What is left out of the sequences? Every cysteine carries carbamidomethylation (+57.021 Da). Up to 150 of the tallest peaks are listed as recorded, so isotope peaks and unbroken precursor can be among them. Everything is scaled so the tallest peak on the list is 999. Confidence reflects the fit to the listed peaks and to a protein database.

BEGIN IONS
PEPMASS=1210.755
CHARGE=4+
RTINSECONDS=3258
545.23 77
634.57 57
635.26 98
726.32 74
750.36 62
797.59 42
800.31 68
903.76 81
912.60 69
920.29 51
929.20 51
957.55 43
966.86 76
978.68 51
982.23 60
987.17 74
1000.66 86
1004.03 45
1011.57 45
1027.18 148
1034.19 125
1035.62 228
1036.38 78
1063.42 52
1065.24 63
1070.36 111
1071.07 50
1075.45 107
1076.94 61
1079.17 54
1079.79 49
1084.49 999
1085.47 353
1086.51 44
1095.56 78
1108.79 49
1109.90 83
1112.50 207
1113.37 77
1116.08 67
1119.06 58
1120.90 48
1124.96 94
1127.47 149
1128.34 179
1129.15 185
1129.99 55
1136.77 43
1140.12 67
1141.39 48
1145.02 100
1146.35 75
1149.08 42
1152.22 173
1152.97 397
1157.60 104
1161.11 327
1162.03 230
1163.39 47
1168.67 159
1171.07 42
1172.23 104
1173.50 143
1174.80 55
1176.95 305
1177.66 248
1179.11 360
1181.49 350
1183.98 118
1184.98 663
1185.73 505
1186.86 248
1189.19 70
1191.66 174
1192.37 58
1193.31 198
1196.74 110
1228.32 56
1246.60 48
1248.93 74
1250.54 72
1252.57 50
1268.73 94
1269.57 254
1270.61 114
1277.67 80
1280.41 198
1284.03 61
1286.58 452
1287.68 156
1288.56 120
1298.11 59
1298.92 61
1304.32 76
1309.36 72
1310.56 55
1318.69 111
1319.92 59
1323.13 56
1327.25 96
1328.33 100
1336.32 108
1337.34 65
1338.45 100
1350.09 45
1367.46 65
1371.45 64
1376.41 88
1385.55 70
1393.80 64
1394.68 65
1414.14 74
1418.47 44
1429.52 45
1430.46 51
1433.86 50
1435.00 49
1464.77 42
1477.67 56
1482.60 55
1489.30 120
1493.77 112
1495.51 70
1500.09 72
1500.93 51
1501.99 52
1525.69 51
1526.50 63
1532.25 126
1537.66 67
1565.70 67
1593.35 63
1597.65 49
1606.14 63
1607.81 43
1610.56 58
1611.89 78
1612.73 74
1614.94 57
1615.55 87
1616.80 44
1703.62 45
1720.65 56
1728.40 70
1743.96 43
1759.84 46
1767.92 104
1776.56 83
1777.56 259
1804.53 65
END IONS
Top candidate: no reliable match

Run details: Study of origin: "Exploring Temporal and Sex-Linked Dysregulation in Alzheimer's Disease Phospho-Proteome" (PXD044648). The sample comes from Mus musculus. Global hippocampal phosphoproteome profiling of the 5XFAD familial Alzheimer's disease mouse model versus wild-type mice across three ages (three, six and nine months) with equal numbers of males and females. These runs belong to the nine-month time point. The protease here was trypsin. Mass spectrometer: LTQ Orbitrap Elite. Fragmentation method: CID. Fragment tolerance: 0.5 m/z.